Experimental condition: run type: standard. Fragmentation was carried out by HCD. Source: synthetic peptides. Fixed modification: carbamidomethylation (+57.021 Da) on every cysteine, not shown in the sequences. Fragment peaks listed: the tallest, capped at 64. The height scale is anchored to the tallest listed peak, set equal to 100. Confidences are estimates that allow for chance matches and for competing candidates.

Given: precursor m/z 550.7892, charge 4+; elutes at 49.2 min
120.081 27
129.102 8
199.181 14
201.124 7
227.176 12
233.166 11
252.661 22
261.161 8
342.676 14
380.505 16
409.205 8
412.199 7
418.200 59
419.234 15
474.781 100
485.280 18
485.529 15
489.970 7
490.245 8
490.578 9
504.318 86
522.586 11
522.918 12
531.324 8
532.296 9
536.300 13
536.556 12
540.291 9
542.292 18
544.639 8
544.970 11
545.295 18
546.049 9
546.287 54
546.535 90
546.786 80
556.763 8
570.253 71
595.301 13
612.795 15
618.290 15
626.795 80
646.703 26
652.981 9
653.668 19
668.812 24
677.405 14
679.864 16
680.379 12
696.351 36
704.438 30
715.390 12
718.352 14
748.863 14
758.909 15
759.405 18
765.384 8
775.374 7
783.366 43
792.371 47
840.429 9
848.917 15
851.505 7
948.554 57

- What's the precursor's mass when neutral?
  2199.128 Da, obtained as 4 × (m/z − 1.00728).

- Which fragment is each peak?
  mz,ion
504.318,y4
252.661,y4 2+
704.438,y6
851.505,y7
948.554,y8
474.781,y8 2+
531.324,y9 2+
679.864,y11 2+
715.390,y12 2+
758.909,y13 2+
653.668,y17 3+
696.351,y18 3+
342.676,b6 2+
570.253,b10 2+
380.505,b10 3+
626.795,b11 2+
418.200,b11 3+
748.863,b13 2+
792.371,b14 2+
848.917,b15 2+
129.102,y1-H2O
618.290,b11-NH3 2+
783.366,b14-H2O 2+
546.287,parent-H2O 4+
546.535,parent-NH3 4+
201.124,int SL
233.166,int FL-CO
261.161,int FL
120.081,immonium F
546.786,parent-NH3 4+ isotope
759.405,y13 2+ isotope

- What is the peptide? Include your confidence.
  * LQRDGNSACHLPFSLPFLK [very high]